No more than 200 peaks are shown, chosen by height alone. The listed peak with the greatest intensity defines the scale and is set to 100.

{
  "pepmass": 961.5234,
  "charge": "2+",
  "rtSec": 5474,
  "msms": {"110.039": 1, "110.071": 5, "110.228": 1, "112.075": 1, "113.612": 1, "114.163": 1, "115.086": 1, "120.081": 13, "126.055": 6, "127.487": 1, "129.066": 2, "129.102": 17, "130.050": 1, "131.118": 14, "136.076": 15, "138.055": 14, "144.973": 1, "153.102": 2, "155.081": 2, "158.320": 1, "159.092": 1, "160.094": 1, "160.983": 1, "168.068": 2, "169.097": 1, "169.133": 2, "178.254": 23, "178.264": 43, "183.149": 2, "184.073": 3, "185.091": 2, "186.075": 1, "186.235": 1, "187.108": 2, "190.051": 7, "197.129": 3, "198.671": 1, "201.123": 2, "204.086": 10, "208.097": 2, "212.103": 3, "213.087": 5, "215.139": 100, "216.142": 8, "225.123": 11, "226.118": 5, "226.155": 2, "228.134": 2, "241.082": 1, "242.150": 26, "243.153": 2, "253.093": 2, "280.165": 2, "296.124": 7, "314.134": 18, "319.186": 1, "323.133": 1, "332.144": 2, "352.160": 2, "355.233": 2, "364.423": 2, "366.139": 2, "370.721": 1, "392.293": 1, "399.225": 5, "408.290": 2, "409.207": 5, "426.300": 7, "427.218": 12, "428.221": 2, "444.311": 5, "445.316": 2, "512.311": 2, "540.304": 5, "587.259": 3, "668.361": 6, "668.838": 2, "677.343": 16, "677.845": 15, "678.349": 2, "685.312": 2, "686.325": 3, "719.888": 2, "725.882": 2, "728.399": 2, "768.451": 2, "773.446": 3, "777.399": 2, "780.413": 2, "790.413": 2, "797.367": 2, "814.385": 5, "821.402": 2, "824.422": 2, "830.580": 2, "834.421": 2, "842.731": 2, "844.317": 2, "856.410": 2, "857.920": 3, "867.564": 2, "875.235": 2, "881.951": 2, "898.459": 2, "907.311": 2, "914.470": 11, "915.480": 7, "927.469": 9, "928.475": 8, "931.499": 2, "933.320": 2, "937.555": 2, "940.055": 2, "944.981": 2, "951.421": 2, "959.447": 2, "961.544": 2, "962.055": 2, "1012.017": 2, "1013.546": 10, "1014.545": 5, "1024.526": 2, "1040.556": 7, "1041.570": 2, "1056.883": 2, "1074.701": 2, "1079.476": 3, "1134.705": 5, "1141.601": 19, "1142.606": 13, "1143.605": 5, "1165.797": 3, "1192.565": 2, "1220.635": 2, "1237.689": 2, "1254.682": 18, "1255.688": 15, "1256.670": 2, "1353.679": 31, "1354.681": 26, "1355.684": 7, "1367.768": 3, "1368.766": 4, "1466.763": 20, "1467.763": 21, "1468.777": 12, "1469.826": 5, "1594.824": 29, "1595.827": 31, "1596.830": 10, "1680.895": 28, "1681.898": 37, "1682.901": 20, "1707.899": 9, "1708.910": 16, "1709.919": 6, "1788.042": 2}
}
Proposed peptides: {"IQPDTIIQVWREDIPV": "almost certain, 99%"}
PTMs: none | Theoretical neutral mass: 1921.0309 Da | Error: +0.7 ppm | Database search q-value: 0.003 | Protein: Beta-hexosaminidase subunit alpha (HEXA, P06865) | Location: 383-398 | Organism: Homo sapiens | Observed mass: 1921.032 Da
Fragment matches:
215.139 → y2+
728.399 → y6+
914.470 → y7+
1013.546 → y8+
1141.601 → y9+
1254.682 → y10+
1367.768 → y11+
1680.895 → y14+
242.150 → b2+
668.361 → b6+
1594.824 → b13+
1707.899 → b14+
197.129 → y2-H2O+
225.123 → b2-NH3+
296.124 → internal PDT-H2O
314.134 → internal PDT
355.233 → internal IIQ
427.218 → internal PDTI
540.304 → internal PDTII
587.259 → internal WRED
159.092 → imm. W
216.142 → y2+ iso1
243.153 → b2+ iso1
428.221 → internal PDTI iso1
915.480 → y7+ iso1
1014.545 → y8+ iso1
1142.606 → y9+ iso1
1143.605 → y9+ iso2
1255.688 → y10+ iso1
1368.766 → y11+ iso1
1595.827 → b13+ iso1
1596.830 → b13+ iso2
1681.898 → y14+ iso1
1682.901 → y14+ iso2
1708.910 → b14+ iso1
1709.919 → b14+ iso2

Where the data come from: Source species: Homo sapiens. Recorded for this sample: material: brain tumor tissue; clinical group: medulloblastoma; extract: HLA class II immunoprecipitation (Tü39 and L243). These are peptides measured without any protease digest. The instrument was Orbitrap Fusion Lumos, and the fragmentation method was HCD.